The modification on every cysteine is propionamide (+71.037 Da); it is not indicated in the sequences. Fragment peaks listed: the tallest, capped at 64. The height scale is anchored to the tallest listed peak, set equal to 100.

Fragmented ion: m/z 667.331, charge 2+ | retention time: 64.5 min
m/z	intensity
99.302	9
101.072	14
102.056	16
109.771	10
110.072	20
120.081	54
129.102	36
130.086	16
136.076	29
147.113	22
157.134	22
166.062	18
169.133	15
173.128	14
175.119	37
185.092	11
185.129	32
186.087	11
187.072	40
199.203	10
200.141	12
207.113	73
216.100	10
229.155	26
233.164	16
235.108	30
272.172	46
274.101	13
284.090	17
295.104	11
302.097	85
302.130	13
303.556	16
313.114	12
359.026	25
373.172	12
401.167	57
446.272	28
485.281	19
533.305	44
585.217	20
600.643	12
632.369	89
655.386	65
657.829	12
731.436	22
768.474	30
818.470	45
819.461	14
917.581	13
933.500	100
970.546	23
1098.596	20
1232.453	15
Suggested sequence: [Formyl]-SADVDSVVSGTLR (prob. 85%)
Modified residues: formylation on the N-terminus
Calculated mass: 1332.6521 Da
Explained intensity: 41%
Bond coverage: 9 of 12
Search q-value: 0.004
Observed mass: 1332.647 Da
Order not shown by the fragments: S1-A2, G10-L12
Fragment matches:
175.119: y1+
187.072: b2+
274.101: a3+
284.090: b3-H2O+
302.097: b3+
373.172: a4+
401.167: b4+
446.272: y4+
533.305: y5+
585.217: b6-H2O+
632.369: y6+
731.436: y7+
818.470: y8+
933.500: y9+

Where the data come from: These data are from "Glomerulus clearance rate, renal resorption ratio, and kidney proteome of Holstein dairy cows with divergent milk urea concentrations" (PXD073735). The specimen is from Bos taurus. Sample conditions: strain: German Holstein; material: kidney cortex and medulla; medium: total mixed ration, 15% crude protein. The digesting enzyme was trypsin. Which instrument? Q Exactive HF.